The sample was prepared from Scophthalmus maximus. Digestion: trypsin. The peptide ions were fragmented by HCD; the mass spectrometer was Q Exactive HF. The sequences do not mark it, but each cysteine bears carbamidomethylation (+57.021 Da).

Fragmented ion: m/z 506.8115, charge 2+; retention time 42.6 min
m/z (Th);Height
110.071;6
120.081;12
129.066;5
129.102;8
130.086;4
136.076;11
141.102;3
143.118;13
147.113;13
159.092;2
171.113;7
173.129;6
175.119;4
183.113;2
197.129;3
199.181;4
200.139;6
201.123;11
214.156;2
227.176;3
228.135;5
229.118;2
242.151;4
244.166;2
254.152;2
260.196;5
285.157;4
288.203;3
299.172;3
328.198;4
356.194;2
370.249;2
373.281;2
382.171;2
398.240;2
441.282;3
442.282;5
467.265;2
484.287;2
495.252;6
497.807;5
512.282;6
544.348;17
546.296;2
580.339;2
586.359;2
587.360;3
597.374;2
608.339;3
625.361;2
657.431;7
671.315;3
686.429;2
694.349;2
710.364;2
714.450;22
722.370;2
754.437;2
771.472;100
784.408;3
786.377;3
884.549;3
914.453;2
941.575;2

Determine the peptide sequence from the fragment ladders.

For the precursor at m/z 506.8115 in charge state 2+, the neutral mass is 1011.608 Da.

The y ions, taken from the C-terminus, build up from water plus a proton (19.018):
y1 147.113: +128.095 = K
y2 260.196: +113.083 = L/I
y3 373.281: +113.085 = L/I
y5 544.348: +171.067 = a gap that fits G + N (order open)
y6 657.431: +113.083 = L/I
y7 714.450: +57.019 = G
y8 771.472: +57.022 = G
y9 884.549: +113.077 = L/I
y10 941.575: +57.026 = G
From the last y ion to the whole peptide (MH+): 71.04 = A

The b ladder begins at 1.007 (a proton) and is read from the N-terminus:
b 129.066: +128.059 = a gap that fits Q, or A + G (order open)
b 242.151: +113.085 = L/I
b 299.172: +57.021 = G
b 356.194: +57.022 = G

Together the steps give AGLGGL{171.067}LLK, with each open stretch written as its mass. L = Leu or Ile.

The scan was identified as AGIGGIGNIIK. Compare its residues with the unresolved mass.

171.067: GN, 171.064 by calculation
Its calculated mass is 1011.608 Da, and the precursor gives 1011.608.

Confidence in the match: very high, 99%
Fragment annotation: b2 at 129.066 | y1-H2O at 129.102 | y1-NH3 at 130.086 | internal GI-CO at 143.118 | y1 at 147.113 | internal GI at 171.113 | internal II-CO at 199.181 | internal NI-CO at 200.139 | a3 at 214.156 | internal II at 227.176 | internal NI at 228.135 | b3 at 242.151 | y2 at 260.196 | internal IGN at 285.157 | b4 at 299.172 | a5 at 328.198 | b5 at 356.194 | y3 at 373.281 | internal IGNI at 398.240 | precursor-H2O²⁺ at 497.807 | y5 at 544.348 | y6 at 657.431 | y7 at 714.450 | y8-NH3 at 754.437 | y8 at 771.472 | y9 at 884.549 | y10 at 941.575